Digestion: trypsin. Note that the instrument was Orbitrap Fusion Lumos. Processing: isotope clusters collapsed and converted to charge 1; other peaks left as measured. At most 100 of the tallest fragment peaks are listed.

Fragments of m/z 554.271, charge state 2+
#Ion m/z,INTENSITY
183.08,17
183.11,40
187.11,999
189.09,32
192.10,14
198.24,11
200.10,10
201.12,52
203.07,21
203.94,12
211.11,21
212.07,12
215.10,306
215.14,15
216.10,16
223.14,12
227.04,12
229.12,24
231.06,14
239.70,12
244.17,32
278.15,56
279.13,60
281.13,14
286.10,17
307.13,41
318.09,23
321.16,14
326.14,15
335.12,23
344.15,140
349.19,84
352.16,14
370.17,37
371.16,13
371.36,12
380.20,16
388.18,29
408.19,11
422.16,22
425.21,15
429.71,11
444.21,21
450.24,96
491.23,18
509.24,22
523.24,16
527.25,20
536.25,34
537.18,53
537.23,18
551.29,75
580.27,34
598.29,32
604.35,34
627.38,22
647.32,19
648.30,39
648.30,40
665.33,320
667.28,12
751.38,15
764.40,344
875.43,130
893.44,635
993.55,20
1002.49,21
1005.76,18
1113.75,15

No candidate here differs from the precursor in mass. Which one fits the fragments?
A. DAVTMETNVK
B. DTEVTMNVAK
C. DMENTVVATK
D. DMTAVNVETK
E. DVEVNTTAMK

E (DVEVNTTAMK).

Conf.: near certain, 99%
Peak identities: 187.11 -> a2; 201.12 -> int. VE-CO; 211.11 -> int. VE-H2O; 215.10 -> b2; 216.10 -> int. NT; 229.12 -> int. VE; 278.15 -> y2; 326.14 -> b3-H2O; 344.15 -> b3; 349.19 -> y3; 388.18 -> int. NTTA; 444.21 -> int. EVNT; 450.24 -> y4; 551.29 -> y5; 647.32 -> y6-H2O; 648.30 -> y6-NH3; 665.33 -> y6; 764.40 -> y7; 875.43 -> y8-H2O; 893.44 -> y8